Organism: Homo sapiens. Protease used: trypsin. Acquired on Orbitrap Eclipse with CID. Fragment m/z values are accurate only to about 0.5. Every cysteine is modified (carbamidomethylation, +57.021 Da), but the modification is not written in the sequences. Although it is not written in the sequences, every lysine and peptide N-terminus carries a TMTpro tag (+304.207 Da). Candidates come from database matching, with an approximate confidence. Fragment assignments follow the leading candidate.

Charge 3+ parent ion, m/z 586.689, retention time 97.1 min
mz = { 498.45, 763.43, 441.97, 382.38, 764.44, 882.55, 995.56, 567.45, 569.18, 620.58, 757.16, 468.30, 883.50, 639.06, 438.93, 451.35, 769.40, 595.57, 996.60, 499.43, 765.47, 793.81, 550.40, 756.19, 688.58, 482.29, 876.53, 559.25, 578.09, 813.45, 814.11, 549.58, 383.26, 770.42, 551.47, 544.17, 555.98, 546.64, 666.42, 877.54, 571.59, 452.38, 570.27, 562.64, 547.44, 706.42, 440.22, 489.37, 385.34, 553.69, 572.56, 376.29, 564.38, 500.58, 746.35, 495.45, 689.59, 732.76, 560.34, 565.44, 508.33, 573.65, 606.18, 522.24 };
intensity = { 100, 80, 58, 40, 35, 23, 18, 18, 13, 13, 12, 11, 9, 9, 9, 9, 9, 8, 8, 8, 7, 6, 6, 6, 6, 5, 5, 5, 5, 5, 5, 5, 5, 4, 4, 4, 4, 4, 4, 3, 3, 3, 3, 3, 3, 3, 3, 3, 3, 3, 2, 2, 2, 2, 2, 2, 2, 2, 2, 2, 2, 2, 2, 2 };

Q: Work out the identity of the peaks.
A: 382.38 (y7++), 438.93 (y8++), 441.97 (b5++), 482.29 (y4), 498.45 (b6++), 620.58 (y11++), 639.06 (b9++), 666.42 (y6), 757.16 (b11++), 763.43 (y7), 764.44 (y7 iso1), 769.40 (b4), 770.42 (b4 iso1), 813.45 (b12++), 876.53 (y8), 877.54 (y8 iso1), 882.55 (b5), 883.50 (b5 iso1), 995.56 (b6), 996.60 (b6 iso1)

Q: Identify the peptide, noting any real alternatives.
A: TLSYLLPAIVHIN (99%)

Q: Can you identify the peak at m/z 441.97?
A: m/z 441.97: b5++, the first 5 residues (TLSYL), charge 2+.

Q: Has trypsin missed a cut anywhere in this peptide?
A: Zero missed sites.

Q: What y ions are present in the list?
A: y4, y6, y7, y8 and y11.

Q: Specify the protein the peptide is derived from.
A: Probable ATP-dependent RNA helicase DDX5 (DDX5, P17844), residues 145 to 157.